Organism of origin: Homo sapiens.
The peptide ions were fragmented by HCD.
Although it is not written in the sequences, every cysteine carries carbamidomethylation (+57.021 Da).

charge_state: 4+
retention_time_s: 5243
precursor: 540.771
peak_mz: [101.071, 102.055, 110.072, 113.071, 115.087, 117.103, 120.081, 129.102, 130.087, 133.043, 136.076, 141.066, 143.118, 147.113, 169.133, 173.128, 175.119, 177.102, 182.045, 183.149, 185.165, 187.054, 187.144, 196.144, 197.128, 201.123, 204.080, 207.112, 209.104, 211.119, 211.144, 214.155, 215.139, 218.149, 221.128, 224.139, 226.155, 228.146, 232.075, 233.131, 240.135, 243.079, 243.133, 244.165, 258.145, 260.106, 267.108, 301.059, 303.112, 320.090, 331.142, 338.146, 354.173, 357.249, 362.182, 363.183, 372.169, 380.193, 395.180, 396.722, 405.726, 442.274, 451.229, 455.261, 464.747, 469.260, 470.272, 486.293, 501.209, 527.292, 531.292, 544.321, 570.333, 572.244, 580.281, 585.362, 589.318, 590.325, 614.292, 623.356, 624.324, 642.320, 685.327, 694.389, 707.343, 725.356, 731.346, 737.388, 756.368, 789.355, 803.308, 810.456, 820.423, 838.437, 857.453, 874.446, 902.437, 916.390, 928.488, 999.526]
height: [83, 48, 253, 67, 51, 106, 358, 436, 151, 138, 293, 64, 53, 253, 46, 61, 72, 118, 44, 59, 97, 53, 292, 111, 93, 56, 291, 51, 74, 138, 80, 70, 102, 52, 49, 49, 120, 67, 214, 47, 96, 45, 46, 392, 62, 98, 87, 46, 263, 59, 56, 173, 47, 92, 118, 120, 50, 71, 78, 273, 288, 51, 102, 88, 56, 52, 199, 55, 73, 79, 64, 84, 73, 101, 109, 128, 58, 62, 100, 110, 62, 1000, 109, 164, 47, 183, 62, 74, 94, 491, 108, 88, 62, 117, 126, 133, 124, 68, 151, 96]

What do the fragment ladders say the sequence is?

A precursor at m/z 540.771 with charge 4+ means a neutral mass of 2159.055 Da.

y ladder as read from the C-terminus, with water plus a proton (19.018) as the base:
y1 147.113: +128.095 = K
y2 244.165: +97.052 = P
y3 357.249: +113.084 = L/I
y4 486.293: +129.044 = E
y5 623.356: +137.063 = H
y6 694.389: +71.033 = A
y7 857.453: +163.064 = Y
y8 928.488: +71.035 = A
y9 999.526: +71.038 = A
Subtract the last y ion from the whole peptide (MH+): 1160.54 = an unresolved gap

The b ladder begins at 1.007 (a proton) and is read from the N-terminus:
b2 228.146: +227.139 = a gap (could be A + R, or L/I + N, or Q + V, in either order)
b4 470.272: +242.126 = a gap (could be E + L/I, or K + N, in either order)
b5 527.292: +57.020 = G
b6 642.320: +115.028 = D
b7 789.355: +147.035 = M(+15.99)
b8 902.437: +113.082 = L/I

Between the cleavages of b 902.437 and y 999.526, by the precursor mass: 259.11 = a gap (could be C(+57.02) + V, or M + Q, in either order)

From these steps alone: <gap 227.139><gap 242.126>GDM(+15.99)L<gap 259.11>AAYAHELPK. L stands for leucine or isoleucine, which have the same mass.

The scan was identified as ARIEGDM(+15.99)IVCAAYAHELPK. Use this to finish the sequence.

AR accounts for the 227.139 gap (calc. 227.138).
IE accounts for the 242.126 gap (calc. 242.127).
VC(+57.02) accounts for the 259.11 gap (calc. 259.099).
Calculated mass 2159.050 Da; observed 2159.055 Da.

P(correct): 0.99
Peak annotations:
y1 147.113
y2 244.165
y3 357.249
y4 486.293
y5 623.356
y6 694.389
y7 857.453
y8 928.488
y8^2+ 464.747
y9 999.526
y10^2+ 580.281
b2 228.146
b4 470.272
b5 527.292
b6 642.320
b7 789.355
b7^2+ 395.180
b8 902.437
y1-H2O 129.102
y1-NH3 130.087
y2-H2O 226.155
b2-NH3 211.119
b7-CH4SO 725.356
b8-CH4SO 838.437
a4 442.274
a8 874.446
internal CAA 303.112
internal GDM(+15.99) 320.090
internal VCA 331.142
internal AHE 338.146
internal HEL-H2O 362.182
internal YAH 372.169
internal HEL 380.193
internal AHEL 451.229
internal YAHE 501.209
imm(E) 102.055
imm(H) 110.072
imm(C(cam)) 133.043
imm(Y) 136.076